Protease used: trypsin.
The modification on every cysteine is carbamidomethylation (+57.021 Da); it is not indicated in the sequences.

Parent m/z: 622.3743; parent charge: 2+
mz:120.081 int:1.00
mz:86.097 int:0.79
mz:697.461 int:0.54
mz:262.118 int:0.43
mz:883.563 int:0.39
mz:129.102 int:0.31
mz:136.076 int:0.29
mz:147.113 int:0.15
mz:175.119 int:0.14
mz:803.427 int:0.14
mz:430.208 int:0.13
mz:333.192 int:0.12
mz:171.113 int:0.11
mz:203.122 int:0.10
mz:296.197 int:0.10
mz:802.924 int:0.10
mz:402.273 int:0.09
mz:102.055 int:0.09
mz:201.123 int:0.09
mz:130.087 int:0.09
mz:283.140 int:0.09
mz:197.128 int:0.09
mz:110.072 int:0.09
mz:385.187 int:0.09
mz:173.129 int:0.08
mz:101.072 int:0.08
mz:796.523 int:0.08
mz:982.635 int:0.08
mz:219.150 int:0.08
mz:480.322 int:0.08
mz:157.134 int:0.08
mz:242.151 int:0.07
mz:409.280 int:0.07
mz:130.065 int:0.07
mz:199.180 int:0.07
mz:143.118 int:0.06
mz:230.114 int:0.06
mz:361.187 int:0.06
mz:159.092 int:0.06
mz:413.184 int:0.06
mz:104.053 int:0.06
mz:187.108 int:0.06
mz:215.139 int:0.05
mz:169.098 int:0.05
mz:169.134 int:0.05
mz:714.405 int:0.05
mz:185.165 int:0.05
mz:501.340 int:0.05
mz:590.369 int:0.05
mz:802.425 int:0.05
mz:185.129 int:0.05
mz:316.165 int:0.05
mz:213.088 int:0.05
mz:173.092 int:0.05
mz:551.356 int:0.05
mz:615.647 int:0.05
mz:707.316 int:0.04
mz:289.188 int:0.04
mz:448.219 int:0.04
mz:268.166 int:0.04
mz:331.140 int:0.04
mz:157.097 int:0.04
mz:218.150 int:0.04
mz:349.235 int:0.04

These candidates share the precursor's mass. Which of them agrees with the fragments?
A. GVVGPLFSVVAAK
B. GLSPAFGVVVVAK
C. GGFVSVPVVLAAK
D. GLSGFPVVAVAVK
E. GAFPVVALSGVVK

Answer: C
Matched ions (b and y): 4 for A, 3 for B, 13 for C, 2 for D and 2 for E.

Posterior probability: 99%
Annotation: immonium L/I at 86.10 | immonium F at 120.08 | y1-H2O at 129.10 | y1-NH3 at 130.09 | y1 at 147.11 | LA-CO internal at 157.13 | VS-H2O internal at 169.10 | VP-CO internal at 169.13 | LA internal at 185.13 | VS internal at 187.11 | VP internal at 197.13 | y2-NH3 at 201.12 | y2 at 218.15 | b3 at 262.12 | y3 at 289.19 | VPV internal at 296.20 | a4 at 333.19 | y7^2 at 349.24 | b4 at 361.19 | y4 at 402.27 | PVVL internal at 409.28 | b5-H2O at 430.21 | b5 at 448.22 | PVVLA internal at 480.32 | y5 at 501.34 | PVVLAA internal at 551.36 | y7 at 697.46 | y8 at 796.52 | y9 at 883.56 | y10 at 982.64